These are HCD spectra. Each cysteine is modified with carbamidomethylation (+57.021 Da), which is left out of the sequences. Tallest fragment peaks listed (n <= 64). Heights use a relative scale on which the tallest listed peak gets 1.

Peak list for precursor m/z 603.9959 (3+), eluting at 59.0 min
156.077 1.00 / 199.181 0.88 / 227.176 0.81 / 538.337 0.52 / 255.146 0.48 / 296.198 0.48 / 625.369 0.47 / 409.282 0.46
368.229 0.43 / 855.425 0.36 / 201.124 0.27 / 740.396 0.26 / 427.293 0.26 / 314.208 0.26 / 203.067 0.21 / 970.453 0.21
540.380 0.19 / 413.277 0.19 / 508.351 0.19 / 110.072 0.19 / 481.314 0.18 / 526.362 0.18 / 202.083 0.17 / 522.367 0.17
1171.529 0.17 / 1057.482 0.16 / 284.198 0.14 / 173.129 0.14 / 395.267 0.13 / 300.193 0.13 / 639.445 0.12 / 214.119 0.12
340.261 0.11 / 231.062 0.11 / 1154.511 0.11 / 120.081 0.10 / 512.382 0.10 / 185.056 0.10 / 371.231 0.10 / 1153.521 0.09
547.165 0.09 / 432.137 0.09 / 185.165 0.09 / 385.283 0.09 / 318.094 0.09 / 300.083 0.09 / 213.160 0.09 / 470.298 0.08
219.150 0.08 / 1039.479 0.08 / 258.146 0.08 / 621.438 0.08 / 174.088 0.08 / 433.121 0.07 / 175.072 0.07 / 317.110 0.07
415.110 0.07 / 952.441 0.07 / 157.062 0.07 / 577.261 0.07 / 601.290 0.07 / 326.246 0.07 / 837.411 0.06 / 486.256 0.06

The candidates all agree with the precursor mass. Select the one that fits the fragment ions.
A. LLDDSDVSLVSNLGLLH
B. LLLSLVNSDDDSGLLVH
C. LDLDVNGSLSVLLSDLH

The answer is B. Looking at matched b and y ions, we get 2 for A, 16 for B and 1 for C.

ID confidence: 0.99
Fragment annotation: 156.077 -> y1 | 199.181 -> a2 | 227.176 -> b2 | 538.337 -> y5 | 255.146 -> y2 | 296.198 -> int LLS-H2O | 625.369 -> y6 | 409.282 -> b4-H2O | 368.229 -> y3 | 855.425 -> y8 | 201.124 -> int LS | 740.396 -> y7 | 427.293 -> b4 | 314.208 -> int LLS | 203.067 -> int SD | 970.453 -> y9 | 540.380 -> b5 | 413.277 -> int LSLV | 110.072 -> imm(H) | 481.314 -> y4 | 202.083 -> int NS | 522.367 -> b5-H2O | 1171.529 -> y11 | 1057.482 -> y10 | 284.198 -> int GLL | 173.129 -> int LS-CO | 300.193 -> int SLV | 639.445 -> b6 | 214.119 -> int VN | 340.261 -> b3 | 231.062 -> int DD | 1154.511 -> y11-NH3 | 512.382 -> a5 | 185.056 -> int SD-H2O | 371.231 -> int SGLL | 1153.521 -> y11-H2O | 432.137 -> int NSDD | 185.165 -> int LV-CO | 318.094 -> int SDD | 300.083 -> int SDD-H2O | 213.160 -> int LV | 1039.479 -> y10-H2O | 258.146 -> int SGL | 621.438 -> b6-H2O | 174.088 -> int NS-CO | 433.121 -> int SDDD | 175.072 -> int SD-CO | 317.110 -> int NSD | 952.441 -> y9-H2O | 577.261 -> y11-H2O^2 | 326.246 -> int LLV | 837.411 -> y8-H2O